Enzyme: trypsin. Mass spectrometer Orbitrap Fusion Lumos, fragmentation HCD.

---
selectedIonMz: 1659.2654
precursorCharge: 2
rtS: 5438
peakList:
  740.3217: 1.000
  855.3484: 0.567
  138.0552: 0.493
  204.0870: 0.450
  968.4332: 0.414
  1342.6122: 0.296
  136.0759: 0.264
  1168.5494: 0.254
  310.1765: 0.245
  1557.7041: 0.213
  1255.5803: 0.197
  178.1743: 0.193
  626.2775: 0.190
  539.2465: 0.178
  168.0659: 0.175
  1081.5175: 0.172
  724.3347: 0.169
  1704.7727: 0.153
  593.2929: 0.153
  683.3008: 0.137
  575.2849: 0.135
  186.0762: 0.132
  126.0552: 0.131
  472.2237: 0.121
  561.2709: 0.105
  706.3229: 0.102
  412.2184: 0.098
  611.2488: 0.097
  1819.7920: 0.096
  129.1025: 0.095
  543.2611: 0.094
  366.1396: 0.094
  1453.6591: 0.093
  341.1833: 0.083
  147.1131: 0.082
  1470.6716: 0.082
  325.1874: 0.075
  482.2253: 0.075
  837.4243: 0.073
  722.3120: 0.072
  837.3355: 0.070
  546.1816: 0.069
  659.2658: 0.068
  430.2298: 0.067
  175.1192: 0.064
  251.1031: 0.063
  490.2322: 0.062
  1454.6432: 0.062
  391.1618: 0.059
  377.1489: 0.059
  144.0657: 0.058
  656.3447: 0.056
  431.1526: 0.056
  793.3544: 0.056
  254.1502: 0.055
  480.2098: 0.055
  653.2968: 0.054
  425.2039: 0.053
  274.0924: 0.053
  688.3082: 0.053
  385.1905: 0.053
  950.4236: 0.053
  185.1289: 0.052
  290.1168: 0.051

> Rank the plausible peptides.
- LAYSSAMLSSAESSLDFSQSSSLLN(+0.98)GGSGGDYK	99%

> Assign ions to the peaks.
129.1025: y1-H2O | 136.0759: imm(Y) | 147.1131: y1 | 185.1289: b2 | 251.1031: internal YS | 290.1168: internal SAM | 310.1765: y2 | 377.1489: internal SSAM | 425.2039: y3 | 482.2253: y4 | 539.2465: y5 | 575.2849: b6-H2O | 593.2929: b6 | 626.2775: y6 | 683.3008: y7 | 706.3229: b7-H2O | 722.3120: y8-H2O | 724.3347: b7 | 740.3217: y8 | 837.3355: y9-H2O | 837.4243: b8 | 855.3484: y9 | 950.4236: y10-H2O | 968.4332: y10 | 1081.5175: y11 | 1168.5494: y12 | 1255.5803: y13 | 1342.6122: y14 | 1470.6716: y15 | 1557.7041: y16 | 1704.7727: y17 | 1819.7920: y18

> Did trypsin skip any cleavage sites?
No site was missed.

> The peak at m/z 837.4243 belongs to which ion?
Peak m/z 837.4243 -> b8: the first 8 residues (LAYSSAML), charge 1+.